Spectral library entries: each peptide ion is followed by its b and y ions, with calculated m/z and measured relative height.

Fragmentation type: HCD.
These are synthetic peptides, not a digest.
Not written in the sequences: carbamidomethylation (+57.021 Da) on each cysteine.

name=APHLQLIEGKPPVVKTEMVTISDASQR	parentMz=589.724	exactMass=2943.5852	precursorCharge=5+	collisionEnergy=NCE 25
m/z	Height [%]	Ion
663.306	100	y6
576.274	56	y5
461.247	44	y4
723.742	35	b20(3+)
390.210	33	y3
332.156	22	y6(2+)
690.059	17	b19(3+)
776.390	13	y7
740.438	12	b14(2+)
544.317	10	b10(2+)
175.119	10	y1
657.036	10	b18(3+)
660.383	8	b6
303.178	8	y2
1087.626	7	b10
618.798	7	y11(2+)
902.509	6	b8
388.698	6	y7(2+)
761.436	6	b21(3+)
828.789	5	b23(3+)
613.356	5	b17(3+)
547.299	5	b5
169.097	4	b2
690.904	4	b13(2+)
877.437	3	y8
592.843	3	b11(2+)
288.640	3	y5(2+)
231.127	2	y4(2+)
439.222	2	y8(2+)
451.758	2	b8(2+)
306.156	2	b3
//

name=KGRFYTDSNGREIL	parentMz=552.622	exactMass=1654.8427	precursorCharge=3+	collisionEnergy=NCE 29
m/z	Height [%]	Ion
764.381	100	y13(2+)
788.426	88	y7
434.719	82	b7(2+)
587.351	75	y5
762.881	70	b13(2+)
132.102	65	y1
701.394	65	y6
706.339	62	b12(2+)
903.453	43	y8
535.257	31	b9(2+)
478.235	26	b8(2+)
377.206	24	b6(2+)
326.682	16	b5(2+)
868.431	15	b7
1004.501	11	y9
641.818	7	b11(2+)
652.357	7	b5
394.717	7	y7(2+)
245.186	6	y2
753.404	5	b6
955.463	4	b8
530.330	4	y4
735.870	3	y12(2+)
351.201	3	y6(2+)
342.225	2	b3
452.230	2	y8(2+)
//

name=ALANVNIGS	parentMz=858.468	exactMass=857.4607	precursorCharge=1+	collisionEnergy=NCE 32
m/z	Height [%]	Ion
469.277	100	b5
370.208	88	b4
583.320	55	b6
185.128	54	b2
696.404	51	b7
256.166	35	b3
276.155	8	y3
390.198	7	y4
753.425	5	b8
489.267	3	y5
674.347	2	y7
163.071	1	y2
//

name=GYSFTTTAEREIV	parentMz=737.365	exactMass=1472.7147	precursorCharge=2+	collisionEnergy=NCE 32
m/z	Height [%]	Ion
1019.537	100	y9
918.489	86	y8
817.441	62	y7
221.092	53	b2
308.124	48	b3
716.394	42	y6
1253.637	30	y11
1166.605	29	y10
645.357	23	y5
1243.559	19	b11
516.314	18	y4
231.170	8	y2
556.240	6	b5
118.086	6	y1
1114.516	4	b10
455.193	2	b4
1356.643	2	b12
557.762	1	b10(2+)
657.288	1	b6
678.825	1	b12(2+)
//

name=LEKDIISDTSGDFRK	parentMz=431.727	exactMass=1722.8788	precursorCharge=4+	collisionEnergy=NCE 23
m/z	Height [%]	Ion
506.738	100	y9(2+)
599.340	32	b5
463.222	23	y8(2+)
405.709	21	y7(2+)
709.363	9	y6
494.591	8	y13(3+)
563.280	8	y10(2+)
486.256	7	b4
147.113	7	y1
622.331	7	y5
355.185	6	y6(2+)
537.606	6	y14(3+)
450.282	5	y3
225.645	4	y3(2+)
243.134	4	b2
400.232	3	b7(2+)
810.410	3	y7
677.336	3	y12(2+)
712.424	2	b6
375.856	2	y10(3+)
565.309	2	y4
619.822	2	y11(2+)
338.161	2	y9(3+)
356.716	1	b6(2+)
300.174	1	b5(2+)
//

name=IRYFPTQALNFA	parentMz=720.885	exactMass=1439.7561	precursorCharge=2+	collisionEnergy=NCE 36
m/z	Height [%]	Ion
977.520	100	b8
580.324	63	b4
1204.647	59	b10
906.483	52	b7
237.123	45	y2
1090.604	32	b9
778.425	29	b6
489.264	19	b8(2+)
453.745	14	b7(2+)
270.192	13	b2
389.716	12	b6(2+)
433.256	10	b3
676.362	5	b11(2+)
677.377	4	b5
663.346	3	y6
//